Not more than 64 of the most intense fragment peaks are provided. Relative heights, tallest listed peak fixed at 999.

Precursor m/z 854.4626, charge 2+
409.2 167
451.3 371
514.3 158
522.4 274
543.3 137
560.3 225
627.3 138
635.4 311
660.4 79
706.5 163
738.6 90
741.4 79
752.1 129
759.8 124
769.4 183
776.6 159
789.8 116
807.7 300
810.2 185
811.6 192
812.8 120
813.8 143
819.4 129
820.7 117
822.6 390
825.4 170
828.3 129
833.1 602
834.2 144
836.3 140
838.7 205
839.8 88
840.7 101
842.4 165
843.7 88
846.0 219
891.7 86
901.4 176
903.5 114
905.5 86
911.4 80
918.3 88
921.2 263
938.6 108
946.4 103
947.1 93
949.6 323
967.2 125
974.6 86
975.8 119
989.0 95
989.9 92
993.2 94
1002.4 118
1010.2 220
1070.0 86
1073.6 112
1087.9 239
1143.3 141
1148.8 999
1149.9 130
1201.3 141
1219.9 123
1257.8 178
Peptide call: MQDNAPLMTALAK(tmtpro), probability 0.99
Modified residues: a TMTpro tag on K13 | Matched intensity: 33% | From protein: Signal recognition particle receptor subunit alpha (SRPRA, P08240) | Residues: 525-537 | Species: Homo sapiens | Observed mass: 1706.911 Da | Stretches of unproven order: M1-N4, P6-L7
Annotated peaks: 451.3 -> y1, 522.4 -> y2, 635.4 -> y3, 706.5 -> y4, 807.7 -> y5, 938.6 -> y6, 1148.8 -> y8, 1219.9 -> y9, 560.3 -> b5, 901.4 -> b8, 1002.4 -> b9, 1073.6 -> b10, 1257.8 -> b12, 543.3 -> b5-17, 1149.9 -> y8 M+1

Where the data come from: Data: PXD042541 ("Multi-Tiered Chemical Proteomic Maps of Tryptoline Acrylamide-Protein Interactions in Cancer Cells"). Sample: Homo sapiens. Recorded for this sample: strain: Ramos; material: cells. Protease: trypsin. MS2 fragmentation method: CID. Fragment masses are of low resolution, good to about 0.5 m/z.